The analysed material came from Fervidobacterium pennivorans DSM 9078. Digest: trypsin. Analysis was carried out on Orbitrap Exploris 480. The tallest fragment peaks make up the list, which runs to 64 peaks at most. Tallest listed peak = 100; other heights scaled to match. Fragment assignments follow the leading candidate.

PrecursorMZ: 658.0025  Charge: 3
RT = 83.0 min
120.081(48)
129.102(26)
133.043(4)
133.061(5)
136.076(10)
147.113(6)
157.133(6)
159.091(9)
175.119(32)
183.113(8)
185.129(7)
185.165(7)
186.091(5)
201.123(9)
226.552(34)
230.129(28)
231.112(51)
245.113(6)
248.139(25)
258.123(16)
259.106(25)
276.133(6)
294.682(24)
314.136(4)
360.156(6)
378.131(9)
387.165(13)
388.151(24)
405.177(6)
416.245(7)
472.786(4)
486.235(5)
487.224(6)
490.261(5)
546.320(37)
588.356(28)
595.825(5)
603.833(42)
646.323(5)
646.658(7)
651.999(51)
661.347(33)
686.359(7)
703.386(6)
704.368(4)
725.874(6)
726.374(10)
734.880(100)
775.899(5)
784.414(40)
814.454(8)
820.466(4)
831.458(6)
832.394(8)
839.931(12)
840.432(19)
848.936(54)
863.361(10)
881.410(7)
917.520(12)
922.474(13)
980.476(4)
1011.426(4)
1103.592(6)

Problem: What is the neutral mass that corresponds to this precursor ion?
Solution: Applying (m/z − 1.00728) × 3 yields 1970.986 Da.

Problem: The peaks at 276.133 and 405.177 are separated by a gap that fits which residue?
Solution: Delta = 129.044; match: glutamate (E) (residue mass 129.043).

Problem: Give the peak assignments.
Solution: y1 175.12, y5 588.36, y5^2 294.68, y6 703.39, y7^2 416.25, y8^2 472.79, y9^2 546.32, y10^2 603.83, y11^2 661.35, y12^2 734.88, y13^2 784.41, y14^2 848.94, y15^2 922.47, b2 276.13, b3 405.18, y6-17 686.36, y7-17 814.45, y12-18^2 725.87, y12-17^2 726.37, y13-17^2 775.90, y14-18^2 839.93, b2-18 258.12, b2-17 259.11, b3-18 387.17, b3-17 388.15, b4-18 486.24, b4-17 487.22, b7-18 863.36, a2 248.14, precursor-18^3 652.00, internal FDD 378.13, immonium F 120.08, y14-18^2 iso1 840.43

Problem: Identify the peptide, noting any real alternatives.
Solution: QFEVFDDFIKDVGTRR
Certainty: 0.99

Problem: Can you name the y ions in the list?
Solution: y1, y5, y6, y7, y8, y9, y10, y11, y12, y13, y14 and y15.

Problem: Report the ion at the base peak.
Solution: The annotation at m/z 734.880 is y12^2, which stands for the last 12 residues (FDDFIKDVGTRR), charge 2+.